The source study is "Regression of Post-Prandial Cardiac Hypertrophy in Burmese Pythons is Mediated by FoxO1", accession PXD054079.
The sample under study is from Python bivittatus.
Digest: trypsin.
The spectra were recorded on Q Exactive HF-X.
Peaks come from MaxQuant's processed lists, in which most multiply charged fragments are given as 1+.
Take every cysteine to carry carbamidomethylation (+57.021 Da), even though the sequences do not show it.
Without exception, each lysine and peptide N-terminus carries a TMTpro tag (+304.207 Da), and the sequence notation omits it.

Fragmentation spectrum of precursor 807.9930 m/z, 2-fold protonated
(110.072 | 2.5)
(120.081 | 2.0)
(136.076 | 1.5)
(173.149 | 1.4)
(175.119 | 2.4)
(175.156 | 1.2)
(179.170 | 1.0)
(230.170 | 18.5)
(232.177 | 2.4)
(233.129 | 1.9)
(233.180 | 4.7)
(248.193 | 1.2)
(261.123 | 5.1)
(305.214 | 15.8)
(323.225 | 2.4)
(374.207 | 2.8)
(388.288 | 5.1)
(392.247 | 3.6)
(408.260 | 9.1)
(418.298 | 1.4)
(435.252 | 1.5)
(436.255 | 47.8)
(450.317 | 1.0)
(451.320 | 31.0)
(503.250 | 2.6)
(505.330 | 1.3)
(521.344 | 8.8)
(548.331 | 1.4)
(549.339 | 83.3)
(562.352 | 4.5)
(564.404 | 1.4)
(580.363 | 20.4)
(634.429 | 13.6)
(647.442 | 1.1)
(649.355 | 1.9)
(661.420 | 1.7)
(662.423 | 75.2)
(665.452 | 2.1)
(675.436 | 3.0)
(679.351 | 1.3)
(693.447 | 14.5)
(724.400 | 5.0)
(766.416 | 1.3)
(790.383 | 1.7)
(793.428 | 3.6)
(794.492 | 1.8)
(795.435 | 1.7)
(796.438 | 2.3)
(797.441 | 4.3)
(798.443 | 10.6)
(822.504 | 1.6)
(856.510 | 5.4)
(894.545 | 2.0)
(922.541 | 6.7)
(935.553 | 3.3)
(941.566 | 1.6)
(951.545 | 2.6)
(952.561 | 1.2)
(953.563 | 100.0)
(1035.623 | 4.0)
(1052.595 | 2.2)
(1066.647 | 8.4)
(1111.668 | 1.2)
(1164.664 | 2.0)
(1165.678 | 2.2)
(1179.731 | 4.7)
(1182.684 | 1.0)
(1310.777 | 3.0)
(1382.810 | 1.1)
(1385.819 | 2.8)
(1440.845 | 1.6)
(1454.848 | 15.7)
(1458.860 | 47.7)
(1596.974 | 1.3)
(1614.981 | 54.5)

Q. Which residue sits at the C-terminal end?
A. K, lysine.

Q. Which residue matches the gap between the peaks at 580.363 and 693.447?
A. The step is 113.084; leucine or isoleucine (L/I) has residue mass 113.084 and matches it.

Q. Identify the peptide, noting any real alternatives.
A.
* MLIPYIEK, 99%

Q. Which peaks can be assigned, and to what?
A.
y_5	953.563
b_2	549.339
b_3	662.423
p	1614.981
b_1	436.255
y_1	451.320
y_2	580.363
cleaved tag	305.214
y_3	693.447
a_3	634.429
a_1	408.260
a_2	521.344
y_6	1066.647
b_5	922.541
y_4	856.510
PY internal	261.123
y_7	1179.731
y_2-H2O	562.352
b_6	1035.623
y_5-H2O	935.553
y_3-H2O	675.436
IPY internal	374.207
PYIE internal	503.250
b_7	1164.664
a_5	894.545
PY-CO internal	233.129
immonium Y	136.076

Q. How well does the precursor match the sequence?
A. Taking 807.9929 as the calculated m/z, the error equals +0.2 ppm.

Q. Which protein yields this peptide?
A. Ubiquinone biosynthesis protein (COQ9, A0A9F5MX43), residues 200 to 207.

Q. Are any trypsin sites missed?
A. No site was missed.